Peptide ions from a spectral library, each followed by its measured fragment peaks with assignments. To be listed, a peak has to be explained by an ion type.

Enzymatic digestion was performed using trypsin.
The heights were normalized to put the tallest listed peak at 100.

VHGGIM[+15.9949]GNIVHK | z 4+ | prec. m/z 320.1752
(110.0718 : 100) imm(H)
(129.1027 : 33) y1-H2O
(130.0865 : 21) y1-NH3
(147.1133 : 27) y1
(172.0717 : 8) int. GN
(195.0889 : 6) int. HG
(205.0639 : 6) int. M[+15.9949]G
(237.1351 : 68) b2
(252.1088 : 15) int. HGG
(266.1607 : 28) a3
(284.1716 : 24) y2
(351.1778 : 31) b4
(365.1920 : 9) int. HGGI
(383.2407 : 23) y3
(436.2695 : 8) a5
(464.2604 : 36) b5
(496.3233 : 15) y4
Certainty: near certain

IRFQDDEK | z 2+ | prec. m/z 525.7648
(84.0443 : 7) imm(E-H2O)
(84.0808 : 31) imm(K-NH3)
(86.0965 : 15) imm(L/I)
(101.1074 : 1) imm(K)
(102.0551 : 10) imm(E)
(120.0808 : 1) imm(F)
(129.1021 : 46) y1-H2O
(130.0862 : 26) y1-NH3
(147.1126 : 40) y1
(253.1654 : 14) b2-NH3
(258.1445 : 52) y2-H2O
(270.1919 : 6) b2
(276.1554 : 34) y2
(391.1841 : 7) y3
(417.2611 : 1) b3
(545.3162 : 2) b4
(660.3459 : 26) b5
(758.3532 : 2) b6-NH3
(775.3730 : 100) b6
(781.3342 : 4) y6
(876.4208 : 7) a7
(904.4144 : 22) b7
(1050.5201 : 100) prec
Certainty: near certain